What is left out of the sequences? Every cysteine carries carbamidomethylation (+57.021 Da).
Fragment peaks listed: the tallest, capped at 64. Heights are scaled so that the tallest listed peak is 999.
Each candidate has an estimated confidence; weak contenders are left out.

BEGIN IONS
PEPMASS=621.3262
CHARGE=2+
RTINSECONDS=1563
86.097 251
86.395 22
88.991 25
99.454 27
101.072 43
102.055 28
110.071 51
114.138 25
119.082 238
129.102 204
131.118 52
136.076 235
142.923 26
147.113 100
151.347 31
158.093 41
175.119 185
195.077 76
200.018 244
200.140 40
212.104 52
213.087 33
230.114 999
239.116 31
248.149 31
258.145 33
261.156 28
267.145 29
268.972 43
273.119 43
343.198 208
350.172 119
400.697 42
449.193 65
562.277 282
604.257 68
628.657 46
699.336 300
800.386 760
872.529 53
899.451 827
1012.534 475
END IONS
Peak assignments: 175.119: y1 +R; 449.193: y3 +CN; 562.277: y4 +L; 699.336: y5 +H; 350.172: y5(2+); 800.386: y6 +T; 400.697: y6(2+); 899.451: y7 +V; 1012.534: y8 +I; 230.114: b2 +TQ; 343.198: b3 +I; 158.093: y1-NH3; 212.104: b2-H2O; 213.087: b2-NH3; 239.116: internal TH; 86.097: Imm-L/I; 101.072: Imm-Q; 110.071: Imm-H
Proposed peptides:
1) TQIVTHLCNR: very high, 99%
Modified residues: only the fixed ones
Chemical formula: C51H88N18O16S
Mass error: +2.6 ppm
Cleavages seen: 7 of 9
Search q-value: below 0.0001

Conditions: Experimental condition: organism: Treponema phagedenis; material: cell pellet. The digesting enzyme was trypsin. Spectra were acquired on Q Exactive.